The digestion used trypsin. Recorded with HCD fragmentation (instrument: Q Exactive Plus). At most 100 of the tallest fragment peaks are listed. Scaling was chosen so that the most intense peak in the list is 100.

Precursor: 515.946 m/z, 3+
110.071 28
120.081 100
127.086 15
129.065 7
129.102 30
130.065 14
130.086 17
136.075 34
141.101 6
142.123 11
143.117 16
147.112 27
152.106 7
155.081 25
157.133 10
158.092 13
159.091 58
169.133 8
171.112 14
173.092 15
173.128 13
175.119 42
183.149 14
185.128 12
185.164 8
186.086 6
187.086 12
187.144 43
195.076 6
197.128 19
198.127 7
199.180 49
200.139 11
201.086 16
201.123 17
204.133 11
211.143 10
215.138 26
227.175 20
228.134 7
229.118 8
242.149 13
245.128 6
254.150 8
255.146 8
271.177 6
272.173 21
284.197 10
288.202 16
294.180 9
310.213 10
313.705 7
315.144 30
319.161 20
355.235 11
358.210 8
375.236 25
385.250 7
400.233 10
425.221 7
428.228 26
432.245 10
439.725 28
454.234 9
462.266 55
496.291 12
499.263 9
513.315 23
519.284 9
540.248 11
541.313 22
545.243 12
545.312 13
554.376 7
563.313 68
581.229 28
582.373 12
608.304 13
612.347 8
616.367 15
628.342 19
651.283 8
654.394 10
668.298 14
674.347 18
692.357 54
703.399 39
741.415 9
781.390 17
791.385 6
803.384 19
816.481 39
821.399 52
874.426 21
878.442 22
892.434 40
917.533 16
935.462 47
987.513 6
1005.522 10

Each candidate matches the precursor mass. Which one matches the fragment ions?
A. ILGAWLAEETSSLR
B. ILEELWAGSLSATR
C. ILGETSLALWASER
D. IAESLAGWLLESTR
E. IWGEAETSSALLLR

A.

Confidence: firm, 99%
Explained peaks:
175.119  y1+
288.202  y2+
375.236  y3+
462.266  y4+
563.313  y5+
692.357  y6+
821.399  y7+
892.434  y8+
1005.522  y9+
227.175  b2+
284.197  b3+
355.235  b4+
541.313  b5+
654.394  b6+
158.092  y1-NH3+
271.177  y2-NH3+
358.210  y3-NH3+
674.347  y6-H2O+
803.384  y7-H2O+
874.426  y8-H2O+
987.513  y9-H2O+
199.180  a2+
513.315  a5+
242.149  int(LGA)
315.144  int(GAW)
428.228  int(LGAW)
159.091  Imm-W